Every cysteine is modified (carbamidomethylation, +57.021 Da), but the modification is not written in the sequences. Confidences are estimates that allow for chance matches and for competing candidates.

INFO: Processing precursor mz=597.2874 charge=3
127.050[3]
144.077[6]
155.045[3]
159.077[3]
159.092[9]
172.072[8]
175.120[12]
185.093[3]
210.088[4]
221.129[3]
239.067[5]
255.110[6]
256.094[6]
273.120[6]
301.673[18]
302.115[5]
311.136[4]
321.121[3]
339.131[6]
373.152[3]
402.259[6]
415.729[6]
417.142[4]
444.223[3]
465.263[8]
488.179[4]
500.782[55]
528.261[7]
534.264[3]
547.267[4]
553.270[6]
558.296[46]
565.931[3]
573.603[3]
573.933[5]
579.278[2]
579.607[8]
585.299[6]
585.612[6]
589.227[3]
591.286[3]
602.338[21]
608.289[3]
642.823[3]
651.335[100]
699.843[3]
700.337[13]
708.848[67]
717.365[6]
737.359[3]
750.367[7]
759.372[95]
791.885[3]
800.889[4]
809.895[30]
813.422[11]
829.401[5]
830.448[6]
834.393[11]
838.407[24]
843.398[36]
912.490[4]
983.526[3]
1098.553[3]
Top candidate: NGTTDWDAVIDAEARR (prob. 99%)
PTMs: none | Calculated mass: 1788.8391 Da | Share of listed intensity explained: 81% | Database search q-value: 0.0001 | From protein: Uncharacterized protein (KIW84_042323, A0A9D4XFB2) | Position in protein: 112-127 | Organism: Pisum sativum
Annotation: y11(2+) at 651.335; y13(2+) at 759.372; y12(2+) at 708.848; y9(2+) at 500.782; y10(2+) at 558.296; y14(2+) at 809.895; y15(2+) at 838.407; y5 at 602.338; y5(2+) at 301.673; y6-NH3 at 700.337; y1 at 175.120; y7-NH3 at 813.422; Imm-W at 159.092; b2 at 172.072; y8(2+) at 465.263; y13-H2O(2+) at 750.367; y7(2+) at 415.729; y7 at 830.448; b3-NH3 at 256.094; a2 at 144.077; b3-H2O at 255.110; b3 at 273.120; y3 at 402.259; y6 at 717.365; y15-H2O(2+) at 829.401; int(DW) at 302.115; y14-H2O(2+) at 800.889; y8-NH3 at 912.490; int(DWD) at 417.142; int(DWDA) at 488.179; int(WDA) at 373.152; p-H2O(3+) at 591.286; b2-NH3 at 155.045; int(GT) at 159.077; y10-NH3 at 1098.553; y9-NH3 at 983.526; y11-NH3(2+) at 642.823; y12-H2O(2+) at 699.843

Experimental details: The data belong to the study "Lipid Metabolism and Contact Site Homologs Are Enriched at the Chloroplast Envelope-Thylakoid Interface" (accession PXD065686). Sample source (organism): Lathyrus oleraceus. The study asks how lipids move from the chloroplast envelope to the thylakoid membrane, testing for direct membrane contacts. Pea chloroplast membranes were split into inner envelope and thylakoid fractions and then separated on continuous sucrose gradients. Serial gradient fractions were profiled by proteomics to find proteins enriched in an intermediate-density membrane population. Recorded for this sample: material: chloroplast membrane fraction; extract: sucrose gradient membrane fraction, in-gel tryptic digest. Digested with trypsin. Instrument: Orbitrap Eclipse.